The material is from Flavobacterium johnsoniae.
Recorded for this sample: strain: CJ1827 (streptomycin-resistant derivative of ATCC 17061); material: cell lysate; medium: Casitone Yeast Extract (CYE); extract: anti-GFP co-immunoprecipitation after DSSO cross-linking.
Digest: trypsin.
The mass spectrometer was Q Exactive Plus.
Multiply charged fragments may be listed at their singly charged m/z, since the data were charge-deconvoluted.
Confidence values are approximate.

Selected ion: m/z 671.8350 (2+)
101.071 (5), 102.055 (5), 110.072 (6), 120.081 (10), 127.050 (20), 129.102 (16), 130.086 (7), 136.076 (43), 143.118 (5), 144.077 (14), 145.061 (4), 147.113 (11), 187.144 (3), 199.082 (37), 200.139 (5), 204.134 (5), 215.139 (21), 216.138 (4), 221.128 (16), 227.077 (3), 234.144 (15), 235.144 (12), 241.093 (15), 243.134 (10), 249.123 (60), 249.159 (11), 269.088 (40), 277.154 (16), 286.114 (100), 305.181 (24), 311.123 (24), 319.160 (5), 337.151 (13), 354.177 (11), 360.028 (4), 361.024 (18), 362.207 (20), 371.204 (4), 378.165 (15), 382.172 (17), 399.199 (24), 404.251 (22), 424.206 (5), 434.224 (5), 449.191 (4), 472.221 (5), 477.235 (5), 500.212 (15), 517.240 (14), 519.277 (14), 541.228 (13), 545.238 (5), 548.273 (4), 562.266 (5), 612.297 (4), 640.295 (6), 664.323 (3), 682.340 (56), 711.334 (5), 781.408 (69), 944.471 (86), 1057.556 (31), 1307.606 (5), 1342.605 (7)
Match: [Carbamidomethyl]-NNLYVYDVASK [about even, 50%] or something unlisted [about even, 50%]
Measured neutral mass: 1341.655 Da
Marked peaks: [(129.10, "y1-H2O"), (130.09, "y1-NH3"), (136.08, "imm Y"), (144.08, "a1"), (147.11, "y1"), (234.14, "y2"), (249.16, "int LY-CO"), (269.09, "b2-NH3"), (277.15, "int LY"), (286.11, "b2"), (305.18, "y3"), (371.20, "a3"), (378.17, "int VYD"), (382.17, "b3-NH3"), (399.20, "b3"), (404.25, "y4"), (477.24, "int VYDV"), (519.28, "y5"), (541.23, "int YVYD"), (545.24, "b4-NH3"), (562.27, "b4"), (664.32, "y6-H2O"), (682.34, "y6"), (781.41, "y7"), (944.47, "y8"), (1057.56, "y9")]